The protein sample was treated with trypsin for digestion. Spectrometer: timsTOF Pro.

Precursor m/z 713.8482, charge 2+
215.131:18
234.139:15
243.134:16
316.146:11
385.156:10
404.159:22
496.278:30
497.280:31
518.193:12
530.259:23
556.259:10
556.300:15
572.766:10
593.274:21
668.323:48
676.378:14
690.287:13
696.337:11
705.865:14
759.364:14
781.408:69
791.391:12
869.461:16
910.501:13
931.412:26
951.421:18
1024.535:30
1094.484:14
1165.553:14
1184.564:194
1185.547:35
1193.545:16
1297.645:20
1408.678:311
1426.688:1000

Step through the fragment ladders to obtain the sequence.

Neutral precursor mass: 1425.682 Da, from m/z 713.8482 at charge 2+.

y series, read from the C-terminus, beginning at water plus a proton (19.018):
y 496.278: +477.260 = an open gap
y 668.323: +172.045 = tentatively D + G, order unknown
y 781.408: +113.085 = L/I
y 1024.535: +243.127 = tentatively D + K, or R + S, order unknown
y 1184.564: +160.029 = C(+57.02)
y 1297.645: +113.081 = L/I
Taking the last y ion from MH+ leaves 129.04 = E

b series read N-terminus first; origin at a proton (1.007):
b2 243.134: +242.127 = tentatively E + L/I, or K + N, order unknown
b4 518.193: +275.059 = tentatively C(+57.02) + D, order unknown
b6 759.364: +241.171 = tentatively K + L/I, order unknown
b8 931.412: +172.048 = tentatively D + G, order unknown
b9 1094.484: +163.072 = Y
b10 1193.545: +99.061 = V
What is left from the last b ion to MH+ less water: 215.13 = tentatively K + S, order unknown

b 518.193 plus y 1024.535 differs from the neutral mass plus two protons by 115.03 = D
b 518.193 plus y 781.408 differs from the neutral mass plus two protons by 128.10 = K

These steps get as far as ELC[Carbamidomethyl]DKL<gap 172.048>YV<gap 215.13>, leaving the gaps open. L stands for leucine or isoleucine, which have the same mass.

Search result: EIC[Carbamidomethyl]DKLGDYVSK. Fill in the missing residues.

GD accounts for the 172.048 gap (calc. 172.048).
SK accounts for the 215.13 gap (calc. 215.127).
Calculated mass 1425.681 Da; observed 1425.682 Da.

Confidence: confident, 99%
Fragment ions: 243.134 b2 | 385.156 b3-H2O | 404.159 internal C[Carbamidomethyl]DK | 496.278 y4 | 518.193 b4 | 668.323 y6 | 759.364 b6 | 781.408 y7 | 931.412 b8 | 1024.535 y9 | 1094.484 b9 | 1165.553 a10 | 1184.564 y10 | 1193.545 b10 | 1297.645 y11 | 1426.688 precursor